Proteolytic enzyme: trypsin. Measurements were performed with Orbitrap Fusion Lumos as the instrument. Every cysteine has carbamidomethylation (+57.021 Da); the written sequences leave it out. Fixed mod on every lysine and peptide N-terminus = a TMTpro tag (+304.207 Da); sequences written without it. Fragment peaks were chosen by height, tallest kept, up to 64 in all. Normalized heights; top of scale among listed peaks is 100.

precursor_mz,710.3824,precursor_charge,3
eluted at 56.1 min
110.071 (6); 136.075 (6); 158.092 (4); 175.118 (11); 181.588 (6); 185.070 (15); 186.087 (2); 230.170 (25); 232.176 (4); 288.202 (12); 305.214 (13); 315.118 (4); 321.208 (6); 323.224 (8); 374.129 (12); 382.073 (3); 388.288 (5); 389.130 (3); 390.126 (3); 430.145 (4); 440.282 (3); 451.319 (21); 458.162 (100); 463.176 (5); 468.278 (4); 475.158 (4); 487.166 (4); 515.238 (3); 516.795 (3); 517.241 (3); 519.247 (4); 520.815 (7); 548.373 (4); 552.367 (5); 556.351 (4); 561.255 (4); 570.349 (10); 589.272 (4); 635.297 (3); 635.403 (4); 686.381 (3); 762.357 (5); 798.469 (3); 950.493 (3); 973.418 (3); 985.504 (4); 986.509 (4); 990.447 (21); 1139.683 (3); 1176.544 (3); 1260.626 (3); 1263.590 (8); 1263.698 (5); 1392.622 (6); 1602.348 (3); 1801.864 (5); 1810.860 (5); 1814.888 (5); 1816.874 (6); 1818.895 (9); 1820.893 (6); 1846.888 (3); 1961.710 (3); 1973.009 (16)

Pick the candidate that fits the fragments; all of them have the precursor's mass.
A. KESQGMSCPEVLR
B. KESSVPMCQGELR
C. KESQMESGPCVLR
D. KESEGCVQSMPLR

B: KESSVPMCQGELR. Totals of matched b and y ions: 5 for A, 10 for B, 5 for C and 5 for D.

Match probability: 0.99
Matched peaks:
158.092 y(1)-NH3
175.118 y(1)
288.202 y(2)
305.214 whole tag
520.815 b(4)++
570.349 b(5)++
762.357 y(6)
973.418 y(8)-NH3
990.447 y(8)
1139.683 b(5)
1176.544 y(10)
1263.590 y(11)
1392.622 y(12)